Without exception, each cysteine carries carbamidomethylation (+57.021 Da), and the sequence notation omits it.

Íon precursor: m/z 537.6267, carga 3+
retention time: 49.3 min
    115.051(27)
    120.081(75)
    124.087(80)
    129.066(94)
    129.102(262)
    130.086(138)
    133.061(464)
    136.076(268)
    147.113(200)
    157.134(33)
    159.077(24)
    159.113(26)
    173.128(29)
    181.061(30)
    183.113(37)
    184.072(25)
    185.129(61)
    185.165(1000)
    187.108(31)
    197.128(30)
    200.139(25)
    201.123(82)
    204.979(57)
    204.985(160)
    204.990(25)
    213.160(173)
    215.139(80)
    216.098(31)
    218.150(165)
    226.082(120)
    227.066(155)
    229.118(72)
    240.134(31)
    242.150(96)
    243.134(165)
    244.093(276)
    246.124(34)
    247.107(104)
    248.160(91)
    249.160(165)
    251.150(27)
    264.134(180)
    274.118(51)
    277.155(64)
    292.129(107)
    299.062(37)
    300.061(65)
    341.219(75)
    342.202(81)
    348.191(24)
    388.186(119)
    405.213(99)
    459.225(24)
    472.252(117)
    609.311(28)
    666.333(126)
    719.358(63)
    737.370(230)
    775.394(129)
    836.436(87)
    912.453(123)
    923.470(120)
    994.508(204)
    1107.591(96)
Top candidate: VIQYLASVAGHSHTK, high
Modifications: none | Calculated monoisotopic mass: 1609.8576 Da | Matched intensity: 59% | Backbone bonds with an ion: 12 of 14 | Precursor neutral mass: 1609.858 Da
Ion assignments: int AG (129.066) | y1-18 (129.102) | y1-17 (130.086) | imm(Y) (136.076) | y1 (147.113) | int LA-28 (157.134) | int AS (159.077) | int SV-28 (159.113) | int LA (185.129) | a2 (185.165) | int SV (187.108) | b2 (213.160) | int IQ (242.150) | y2 (248.160) | int YL-28 (249.160) | int QY-28 (264.134) | int YL (277.155) | int QY (292.129) | b3 (341.219) | int YLA (348.191) | int IQY (405.213) | y4 (472.252) | y5 (609.311) | y6 (666.333) | y7-18 (719.358) | y7 (737.370) | y8 (836.436) | y9 (923.470) | y10 (994.508) | y11 (1107.591)

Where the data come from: Proteins were digested with trypsin. The experiment used Q Exactive as its mass spectrometer.